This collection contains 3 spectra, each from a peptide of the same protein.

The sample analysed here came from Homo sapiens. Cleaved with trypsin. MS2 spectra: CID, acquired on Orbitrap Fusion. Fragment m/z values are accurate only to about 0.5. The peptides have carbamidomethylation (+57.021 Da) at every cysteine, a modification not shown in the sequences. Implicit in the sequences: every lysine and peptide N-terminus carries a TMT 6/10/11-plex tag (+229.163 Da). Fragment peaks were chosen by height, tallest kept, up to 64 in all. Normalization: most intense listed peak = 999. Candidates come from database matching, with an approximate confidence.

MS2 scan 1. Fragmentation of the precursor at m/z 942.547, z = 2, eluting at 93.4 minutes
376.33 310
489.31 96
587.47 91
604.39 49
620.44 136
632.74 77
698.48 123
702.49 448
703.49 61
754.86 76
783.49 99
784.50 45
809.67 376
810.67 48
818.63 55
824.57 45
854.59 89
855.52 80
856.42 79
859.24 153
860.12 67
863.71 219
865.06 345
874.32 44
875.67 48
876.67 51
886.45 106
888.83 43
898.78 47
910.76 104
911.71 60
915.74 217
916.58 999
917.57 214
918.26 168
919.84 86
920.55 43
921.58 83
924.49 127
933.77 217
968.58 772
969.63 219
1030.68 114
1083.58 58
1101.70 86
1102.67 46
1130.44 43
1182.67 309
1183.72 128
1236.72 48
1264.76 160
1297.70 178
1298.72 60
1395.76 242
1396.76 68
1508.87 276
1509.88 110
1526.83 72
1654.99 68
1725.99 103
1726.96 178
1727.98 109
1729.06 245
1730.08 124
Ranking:
#1 KDVDNAYMIK (prob. 99%)
Ion assignments:
376.33 310 y1
489.31 96 y2
587.47 91 b1
604.39 49 unassigned
620.44 136 y3
632.74 77 unassigned
698.48 123 b8(2+)
702.49 448 b2
703.49 61 b2 M+1
754.86 76 unassigned
783.49 99 y4
784.50 45 unassigned
809.67 376 unassigned
810.67 48 unassigned
818.63 55 unassigned
824.57 45 unassigned
854.59 89 y5
855.52 80 unassigned
856.42 79 unassigned
859.24 153 unassigned
860.12 67 unassigned
863.71 219 unassigned
865.06 345 unassigned
874.32 44 unassigned
875.67 48 unassigned
876.67 51 unassigned
886.45 106 unassigned
888.83 43 unassigned
898.78 47 unassigned
910.76 104 unassigned
911.71 60 unassigned
915.74 217 unassigned
916.58 999 b4
917.57 214 b4 M+1
918.26 168 unassigned
919.84 86 unassigned
920.55 43 unassigned
921.58 83 unassigned
924.49 127 unassigned
933.77 217 prec-H2O(2+)
968.58 772 y6
969.63 219 y6 M+1
1030.68 114 b5
1083.58 58 unassigned
1101.70 86 b6
1102.67 46 b6 M+1
1130.44 43 unassigned
1182.67 309 y8
1183.72 128 y8 M+1
1236.72 48 a7
1264.76 160 b7
1297.70 178 y9
1298.72 60 y9 M+1
1395.76 242 b8
1396.76 68 b8 M+1
1508.87 276 b9
1509.88 110 b9 M+1
1526.83 72 unassigned
1654.99 68 unassigned
1725.99 103 unassigned
1726.96 178 unassigned
1727.98 109 unassigned
1729.06 245 unassigned
1730.08 124 unassigned

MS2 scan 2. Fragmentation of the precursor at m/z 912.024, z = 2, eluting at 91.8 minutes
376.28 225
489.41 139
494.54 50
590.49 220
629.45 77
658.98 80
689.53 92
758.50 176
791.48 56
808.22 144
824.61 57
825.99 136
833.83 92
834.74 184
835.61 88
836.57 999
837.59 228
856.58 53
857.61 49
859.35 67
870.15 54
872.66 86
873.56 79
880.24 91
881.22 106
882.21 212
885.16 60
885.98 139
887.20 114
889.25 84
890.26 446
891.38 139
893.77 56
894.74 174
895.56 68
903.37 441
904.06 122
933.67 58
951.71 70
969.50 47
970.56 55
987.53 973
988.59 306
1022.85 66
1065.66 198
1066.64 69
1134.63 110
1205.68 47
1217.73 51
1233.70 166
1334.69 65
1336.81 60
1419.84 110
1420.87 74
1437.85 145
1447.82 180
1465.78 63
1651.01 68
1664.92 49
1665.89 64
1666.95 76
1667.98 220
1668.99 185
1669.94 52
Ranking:
#1 RTAAENDFVTLK (prob. 99%)
Ion assignments:
376.28 225 y1
489.41 139 y2
494.54 50 unassigned
590.49 220 y3
629.45 77 b4
658.98 80 unassigned
689.53 92 y4
758.50 176 b5
791.48 56 unassigned
808.22 144 unassigned
824.61 57 unassigned
825.99 136 unassigned
833.83 92 unassigned
834.74 184 unassigned
835.61 88 unassigned
836.57 999 y5
837.59 228 y5 M+1
856.58 53 unassigned
857.61 49 unassigned
859.35 67 unassigned
870.15 54 unassigned
872.66 86 b6
873.56 79 unassigned
880.24 91 unassigned
881.22 106 unassigned
882.21 212 unassigned
885.16 60 unassigned
885.98 139 unassigned
887.20 114 unassigned
889.25 84 unassigned
890.26 446 unassigned
891.38 139 unassigned
893.77 56 unassigned
894.74 174 unassigned
895.56 68 unassigned
903.37 441 prec-H2O(2+)
904.06 122 unassigned
933.67 58 y6-H2O
951.71 70 y6
969.50 47 b7-H2O
970.56 55 b7-NH3
987.53 973 b7
988.59 306 b7 M+1
1022.85 66 unassigned
1065.66 198 y7
1066.64 69 y7 M+1
1134.63 110 b8
1205.68 47 a9
1217.73 51 unassigned
1233.70 166 b9
1334.69 65 b10
1336.81 60 y10
1419.84 110 y11-H2O or a11
1420.87 74 unassigned
1437.85 145 y11
1447.82 180 b11
1465.78 63 unassigned
1651.01 68 unassigned
1664.92 49 unassigned
1665.89 64 unassigned
1666.95 76 unassigned
1667.98 220 unassigned
1668.99 185 unassigned
1669.94 52 unassigned

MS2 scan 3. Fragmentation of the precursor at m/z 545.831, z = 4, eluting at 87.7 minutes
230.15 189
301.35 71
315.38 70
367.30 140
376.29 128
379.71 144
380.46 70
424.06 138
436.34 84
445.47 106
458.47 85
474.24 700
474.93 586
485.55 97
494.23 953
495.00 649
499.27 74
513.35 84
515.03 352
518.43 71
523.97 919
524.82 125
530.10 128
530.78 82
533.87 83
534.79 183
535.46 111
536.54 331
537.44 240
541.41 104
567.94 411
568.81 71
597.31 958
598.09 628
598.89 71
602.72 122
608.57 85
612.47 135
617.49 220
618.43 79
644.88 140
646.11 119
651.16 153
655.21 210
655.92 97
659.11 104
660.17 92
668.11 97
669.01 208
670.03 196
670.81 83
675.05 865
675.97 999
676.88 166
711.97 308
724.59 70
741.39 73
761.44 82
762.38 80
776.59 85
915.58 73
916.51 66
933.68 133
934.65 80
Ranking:
#1 RTAAENDFVTLKK (prob. 99%)
Ion assignments:
230.15 189 unassigned
301.35 71 unassigned
315.38 70 b4(2+)
367.30 140 y2(2+)
376.29 128 y1
379.71 144 b5(2+)
380.46 70 unassigned
424.06 138 y3(2+)
436.34 84 unassigned
445.47 106 unassigned
458.47 85 unassigned
474.24 700 unassigned
474.93 586 unassigned
485.55 97 unassigned
494.23 953 b7(2+)
495.00 649 unassigned
499.27 74 unassigned
513.35 84 unassigned
515.03 352 unassigned
518.43 71 unassigned
523.97 919 y5(2+)
524.82 125 unassigned
530.10 128 unassigned
530.78 82 unassigned
533.87 83 unassigned
534.79 183 unassigned
535.46 111 unassigned
536.54 331 unassigned
537.44 240 unassigned
541.41 104 unassigned
567.94 411 b8(2+)
568.81 71 unassigned
597.31 958 y6(2+)
598.09 628 unassigned
598.89 71 unassigned
602.72 122 unassigned
608.57 85 unassigned
612.47 135 unassigned
617.49 220 b9(2+)
618.43 79 unassigned
644.88 140 unassigned
646.11 119 unassigned
651.16 153 unassigned
655.21 210 y7(2+)
655.92 97 unassigned
659.11 104 unassigned
660.17 92 unassigned
668.11 97 b10(2+)
669.01 208 unassigned
670.03 196 unassigned
670.81 83 unassigned
675.05 865 unassigned
675.97 999 unassigned
676.88 166 unassigned
711.97 308 y8(2+)
724.59 70 b11(2+)
741.39 73 b5-NH3
761.44 82 unassigned
762.38 80 unassigned
776.59 85 y9(2+)
915.58 73 unassigned
916.51 66 unassigned
933.68 133 unassigned
934.65 80 unassigned

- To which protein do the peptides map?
  Keratin, type II cytoskeletal 2 epidermal (KRT2, P35908).

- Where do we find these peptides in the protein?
  RTAAENDFVTLK (275-286), RTAAENDFVTLKK (275-287), KDVDNAYMIK (287-296).

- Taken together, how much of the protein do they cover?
  They cover 3% of the protein, 22 of its 639 residues.